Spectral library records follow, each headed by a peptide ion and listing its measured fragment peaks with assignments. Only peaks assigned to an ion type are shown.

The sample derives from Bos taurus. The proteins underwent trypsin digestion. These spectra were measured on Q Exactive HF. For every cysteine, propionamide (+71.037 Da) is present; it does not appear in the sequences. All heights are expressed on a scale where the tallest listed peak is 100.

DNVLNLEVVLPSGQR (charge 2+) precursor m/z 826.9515
175.120 / 10 = y1
228.134 / 8 = internal LN
230.077 / 65 = b2
301.152 / 8 = a3
329.145 / 64 = b3
442.231 / 15 = b4
447.237 / 8 = y4
527.258 / 9 = y5-NH3
539.250 / 13 = b5-NH3
544.283 / 100 = y5
556.270 / 5 = b5
652.333 / 9 = b6-NH3
657.368 / 50 = y6
669.352 / 14 = b6
756.437 / 43 = y7
781.373 / 11 = b7-NH3
798.398 / 7 = b7
855.500 / 50 = y8
880.438 / 8 = b8-NH3
979.507 / 7 = b9-NH3
984.543 / 60 = y9
1097.632 / 26 = y10
1194.649 / 8 = y11-NH3
1211.678 / 47 = y11
1324.764 / 15 = y12
Estimated probability: 99%

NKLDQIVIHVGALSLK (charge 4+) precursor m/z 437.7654
129.102 / 39 = y1-H2O
147.112 / 22 = y1
185.165 / 25 = internal IV-CO
213.159 / 13 = internal IV
251.150 / 21 = internal IH
347.228 / 15 = y3
350.217 / 32 = internal VIH
412.752 / 100 = y8++
469.292 / 23 = y9++
518.825 / 24 = y10++
581.304 / 13 = b5-H2O
588.368 / 45 = y6
599.314 / 27 = b5
687.435 / 45 = y7
824.493 / 29 = y8
Estimated probability: 99%

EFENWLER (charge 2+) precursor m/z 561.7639
84.045 / 28 = E-H2O immonium
86.097 / 100 = L/I immonium
102.055 / 37 = a1
120.081 / 63 = F immonium
175.120 / 46 = y1
249.123 / 46 = a2
259.107 / 25 = b2-H2O
277.118 / 10 = b2
304.161 / 38 = y2
417.244 / 50 = y3
603.324 / 30 = y4
717.361 / 28 = y5
846.407 / 37 = y6
Estimated probability: 99%